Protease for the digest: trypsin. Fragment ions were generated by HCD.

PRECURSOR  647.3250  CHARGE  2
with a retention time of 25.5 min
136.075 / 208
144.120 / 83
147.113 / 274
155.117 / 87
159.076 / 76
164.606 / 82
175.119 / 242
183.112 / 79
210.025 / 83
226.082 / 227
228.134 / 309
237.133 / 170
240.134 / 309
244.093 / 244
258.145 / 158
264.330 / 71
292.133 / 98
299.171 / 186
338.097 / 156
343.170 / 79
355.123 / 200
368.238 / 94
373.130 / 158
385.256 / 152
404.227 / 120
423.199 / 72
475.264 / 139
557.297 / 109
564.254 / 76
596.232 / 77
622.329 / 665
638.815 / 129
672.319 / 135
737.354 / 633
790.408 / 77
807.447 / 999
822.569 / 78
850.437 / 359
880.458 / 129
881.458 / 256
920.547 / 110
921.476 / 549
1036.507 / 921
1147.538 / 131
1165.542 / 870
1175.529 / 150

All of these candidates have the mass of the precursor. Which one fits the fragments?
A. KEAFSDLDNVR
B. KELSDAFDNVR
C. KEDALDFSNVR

Candidate C: KEDALDFSNVR. Counting the matched b and y ions gives 4 for A, 4 for B and 11 for C.

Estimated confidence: 99%
Peak identities:
y1	175.119
b2-H2O	240.134
b2	258.145
y4	475.264
b5	557.297
y5	622.329
prec-NH3++	638.815
b6	672.319
y6	737.354
y7	850.437
y8	921.476
y9	1036.507
y10-H2O	1147.538
y10	1165.542